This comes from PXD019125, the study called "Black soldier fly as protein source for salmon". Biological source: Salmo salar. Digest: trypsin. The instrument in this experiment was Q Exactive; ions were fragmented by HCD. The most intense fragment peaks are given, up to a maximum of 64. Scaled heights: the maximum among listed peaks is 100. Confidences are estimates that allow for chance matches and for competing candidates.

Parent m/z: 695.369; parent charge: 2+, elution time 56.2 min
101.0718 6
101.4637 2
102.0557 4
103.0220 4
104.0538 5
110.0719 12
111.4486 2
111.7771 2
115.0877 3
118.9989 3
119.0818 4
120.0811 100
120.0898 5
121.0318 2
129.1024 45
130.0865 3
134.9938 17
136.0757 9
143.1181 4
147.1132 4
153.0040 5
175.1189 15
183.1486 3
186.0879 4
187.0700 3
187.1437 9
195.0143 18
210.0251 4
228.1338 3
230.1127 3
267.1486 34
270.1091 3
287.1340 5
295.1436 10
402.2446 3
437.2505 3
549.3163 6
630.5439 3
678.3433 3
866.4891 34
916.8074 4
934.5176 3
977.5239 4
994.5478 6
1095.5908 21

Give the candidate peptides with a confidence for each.
FFTQGIFFNLR, secure, 99%

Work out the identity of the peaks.
101.0718 (Q immonium), 120.0811 (F immonium), 175.1189 (y1), 186.0879 (internal QG), 228.1338 (internal NL), 230.1127 (internal TQ), 267.1486 (a2), 287.1340 (internal TQG), 295.1436 (b2), 402.2446 (y3), 549.3163 (y4), 866.4891 (y7), 977.5239 (y8-NH3), 994.5478 (y8), 1095.5908 (y9)

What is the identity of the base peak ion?
m/z 120.0811 is labelled F immonium, which refers to the immonium ion of phenylalanine.

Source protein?
A-kinase anchor protein 12b isoform X1 (akap12b, A0A1S3S9S3), residues 267 to 277.

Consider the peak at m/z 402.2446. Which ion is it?
The peak at m/z 402.2446 belongs to y3, i.e. the last 3 residues (NLR), charge 1+.